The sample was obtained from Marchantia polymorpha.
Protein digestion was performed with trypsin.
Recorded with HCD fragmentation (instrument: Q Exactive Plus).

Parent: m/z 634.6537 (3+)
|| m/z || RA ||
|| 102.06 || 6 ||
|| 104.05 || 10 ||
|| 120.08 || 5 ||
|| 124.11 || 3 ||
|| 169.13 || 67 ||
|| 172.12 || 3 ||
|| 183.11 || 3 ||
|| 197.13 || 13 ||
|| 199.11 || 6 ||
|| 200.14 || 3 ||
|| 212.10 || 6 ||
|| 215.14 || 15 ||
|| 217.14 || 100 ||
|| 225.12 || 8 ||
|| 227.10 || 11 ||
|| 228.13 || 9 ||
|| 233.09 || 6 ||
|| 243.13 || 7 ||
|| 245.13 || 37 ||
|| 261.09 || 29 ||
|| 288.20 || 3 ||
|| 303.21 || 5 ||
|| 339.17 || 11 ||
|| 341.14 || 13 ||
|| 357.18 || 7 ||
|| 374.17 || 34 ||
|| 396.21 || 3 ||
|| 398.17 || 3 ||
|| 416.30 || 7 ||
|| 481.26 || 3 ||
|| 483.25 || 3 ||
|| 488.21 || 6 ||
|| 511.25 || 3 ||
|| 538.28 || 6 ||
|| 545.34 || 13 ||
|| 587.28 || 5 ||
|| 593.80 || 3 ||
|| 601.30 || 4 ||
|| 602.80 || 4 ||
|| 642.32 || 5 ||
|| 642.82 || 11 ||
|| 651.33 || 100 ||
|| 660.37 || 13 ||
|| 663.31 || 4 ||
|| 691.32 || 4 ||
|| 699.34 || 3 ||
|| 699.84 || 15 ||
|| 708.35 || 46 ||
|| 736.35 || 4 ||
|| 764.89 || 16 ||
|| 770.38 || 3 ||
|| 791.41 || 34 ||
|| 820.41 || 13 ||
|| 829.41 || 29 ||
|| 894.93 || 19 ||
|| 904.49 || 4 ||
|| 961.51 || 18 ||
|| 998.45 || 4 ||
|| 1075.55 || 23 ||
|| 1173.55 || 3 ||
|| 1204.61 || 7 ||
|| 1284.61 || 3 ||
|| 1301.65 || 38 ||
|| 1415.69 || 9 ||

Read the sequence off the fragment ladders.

The precursor appears at m/z 634.6537 with charge 3+; its neutral mass is 1900.939 Da.

y ions: C-terminus first, starting mass water plus a proton (19.018):
y2 303.21: +284.19 = a gap, perhaps K + R
y3 416.30: +113.09 = L/I
y4 545.34: +129.04 = E
y5 660.37: +115.03 = D
y6 791.41: +131.04 = M
y7 904.49: +113.08 = L/I
y8 961.51: +57.02 = G
y9 1075.55: +114.04 = N
y11 1301.65: +226.10 = a gap, perhaps E + P
y12 1415.69: +114.04 = N
From the final y ion to the full peptide (MH+): 486.26 = a stretch that the mass alone does not identify

Here is the b series, read from the N-terminus and starting from a proton (1.007):
b2 245.13: +244.12 = a gap, perhaps F + P, or L/I + M
b3 374.17: +129.04 = E
b5 601.30: +227.13 = a gap, perhaps A + R, or L/I + N, or Q + V
b 998.45: +397.15 = a stretch that the mass alone does not identify

Given the precursor mass, the b ion at 374.17 and the y ion at 1415.69 break bonds that are 113.09 apart: L/I

From these steps alone: <244.12>ELN<226.10>NGLMDEL<284.19>. Read L as L or I.

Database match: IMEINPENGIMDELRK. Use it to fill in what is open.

IM weighs 244.125, for the gap of 244.12.
PE weighs 226.095, for the gap of 226.10.
RK weighs 284.196, for the gap of 284.19.
The whole peptide comes to 1900.939 Da, against 1900.939 measured.

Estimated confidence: almost certain, 99%
Matched peaks: 303.21 is y2 | 416.30 is y3 | 545.34 is y4 | 660.37 is y5 | 791.41 is y6 | 396.21 is y6++ | 904.49 is y7 | 961.51 is y8 | 481.26 is y8++ | 1075.55 is y9 | 538.28 is y9++ | 602.80 is y10++ | 1301.65 is y11 | 651.33 is y11++ | 1415.69 is y12 | 708.35 is y12++ | 764.89 is y13++ | 829.41 is y14++ | 894.93 is y15++ | 245.13 is b2 | 374.17 is b3 | 601.30 is b5 | 998.45 is b9 | 200.14 is y3-NH3++ | 593.80 is y10-H2O++ | 1284.61 is y11-NH3 | 642.32 is y11-H2O++ | 642.82 is y11-NH3++ | 699.34 is y12-H2O++ | 699.84 is y12-NH3++ | 820.41 is y14-H2O++ | 217.14 is a2 | 199.11 is int(PE-CO) | 212.10 is int(NP) | 215.14 is int(EI-CO) | 225.12 is int(EI-H2O) | 227.10 is int(PE) | 228.13 is int(IN) | 233.09 is int(ME-CO) | 243.13 is int(EI) | 261.09 is int(ME) | 339.17 is int(EIN-H2O) | 341.14 is int(NPE) | 357.18 is int(EIN) | 398.17 is int(PENG) | 488.21 is int(MEIN) | 511.25 is int(PENGI) | 102.06 is immonium E | 104.05 is immonium M